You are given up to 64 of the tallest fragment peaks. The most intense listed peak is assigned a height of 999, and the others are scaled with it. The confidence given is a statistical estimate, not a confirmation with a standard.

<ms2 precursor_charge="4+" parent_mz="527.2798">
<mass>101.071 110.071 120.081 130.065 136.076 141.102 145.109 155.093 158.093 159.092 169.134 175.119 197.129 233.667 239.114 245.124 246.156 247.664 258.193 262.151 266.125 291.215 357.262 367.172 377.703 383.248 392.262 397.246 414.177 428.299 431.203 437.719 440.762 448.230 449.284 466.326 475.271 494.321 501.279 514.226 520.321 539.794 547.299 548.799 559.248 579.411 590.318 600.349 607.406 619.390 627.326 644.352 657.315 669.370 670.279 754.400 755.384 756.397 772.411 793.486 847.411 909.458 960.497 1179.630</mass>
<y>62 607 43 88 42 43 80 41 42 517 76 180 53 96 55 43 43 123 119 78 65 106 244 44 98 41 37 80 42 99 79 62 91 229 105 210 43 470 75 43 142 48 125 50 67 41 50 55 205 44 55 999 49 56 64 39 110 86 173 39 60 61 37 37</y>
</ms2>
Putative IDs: {"[+144.1021]-LVHLWSSETHQPVWSR": "99%"}
Molecular formula: C94[13C]3H144N27[15N]O25
Backbone bonds with an ion: 13 of 15
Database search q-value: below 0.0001
Protein: Echinoderm microtubule-associated protein-like 2 (Eml2, Q7TNG5)
Residues: 400-415
Measured neutral mass: 2105.090 Da
Residues whose order the peaks leave open: S7-E8, T9-H10
Ions assigned:
imm. Q	101.071
imm. H	110.071
whole tag	145.109
y1-NH3	158.093
imm. W	159.092
int(PV-CO)	169.134
y1	175.119
int(PV)	197.129
int(TH)	239.114
y2-NH3	245.124
b3^2+	247.664
b1	258.193
y2	262.151
int(HQ)	266.125
b2	357.262
int(THQ)	367.172
y6-H2O^2+	377.703
b5^2+	397.246
y3-NH3	431.203
b6^2+	440.762
y3	448.230
a3	466.326
b7-H2O^2+	475.271
b3	494.321
b8-H2O^2+	539.794
y4	547.299
b8^2+	548.799
a4	579.411
b9-H2O^2+	590.318
b4	607.406
y5-NH3	627.326
y5	644.352
y11^2+	657.315
y6-H2O	754.400
y6-NH3	755.384
y6	772.411
b5	793.486
b9-H2O	1179.630

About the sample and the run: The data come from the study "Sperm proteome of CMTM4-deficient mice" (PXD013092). Sample source (organism): Mus musculus. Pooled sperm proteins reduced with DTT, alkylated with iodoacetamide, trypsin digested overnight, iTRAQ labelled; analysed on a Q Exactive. Sample details: material: sperm; itraq mix: Cmtm4 knockout and wild type. Peptides were produced with trypsin as the protease. The mass spectrometer was Q Exactive.